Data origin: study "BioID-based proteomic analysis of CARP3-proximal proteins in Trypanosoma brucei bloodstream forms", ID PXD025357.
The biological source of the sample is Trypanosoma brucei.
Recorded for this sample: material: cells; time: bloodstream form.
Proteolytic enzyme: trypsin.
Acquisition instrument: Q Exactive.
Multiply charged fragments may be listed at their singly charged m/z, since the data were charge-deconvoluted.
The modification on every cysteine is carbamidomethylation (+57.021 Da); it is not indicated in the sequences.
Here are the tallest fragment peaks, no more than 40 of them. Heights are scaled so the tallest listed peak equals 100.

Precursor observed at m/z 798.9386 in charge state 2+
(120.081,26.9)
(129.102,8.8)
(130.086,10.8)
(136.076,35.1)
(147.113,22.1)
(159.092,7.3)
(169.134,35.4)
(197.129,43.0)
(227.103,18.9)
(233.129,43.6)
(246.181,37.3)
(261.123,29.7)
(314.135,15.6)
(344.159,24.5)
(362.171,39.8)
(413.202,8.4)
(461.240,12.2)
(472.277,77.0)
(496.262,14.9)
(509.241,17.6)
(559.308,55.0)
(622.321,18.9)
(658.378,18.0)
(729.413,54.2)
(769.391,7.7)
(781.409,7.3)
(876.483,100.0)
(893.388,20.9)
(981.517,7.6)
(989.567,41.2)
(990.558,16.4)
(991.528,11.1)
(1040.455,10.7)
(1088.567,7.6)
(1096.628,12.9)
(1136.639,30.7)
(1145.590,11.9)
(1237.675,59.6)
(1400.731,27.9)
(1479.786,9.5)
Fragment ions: 120.081 -> imm(F), 129.102 -> y1-H2O, 130.086 -> y1-NH3, 136.076 -> imm(Y), 147.113 -> y1, 169.134 -> a2, 197.129 -> b2, 227.103 -> internal-PE, 233.129 -> internal-PY-CO, 246.181 -> y2, 261.123 -> internal-PY, 314.135 -> internal-SPE, 344.159 -> internal-PYT-H2O, 362.171 -> internal-PYT, 413.202 -> internal-VSPE, 461.240 -> b4, 472.277 -> y4, 509.241 -> internal-PYTF, 559.308 -> y5, 622.321 -> internal-PYTFL, 658.378 -> y6, 729.413 -> y7, 769.391 -> internal-PYTFLF, 876.483 -> y8, 989.567 -> y9, 1136.639 -> y10, 1237.675 -> y11, 1479.786 -> y13-H2O
Shortlist:
#1 VPYTFLFAVSPEVK	0.99
Chemical formula: C79H117N15O20; Precursor mass error: +1.7 ppm; Share of listed intensity explained: 85%; Species: Trypanosoma brucei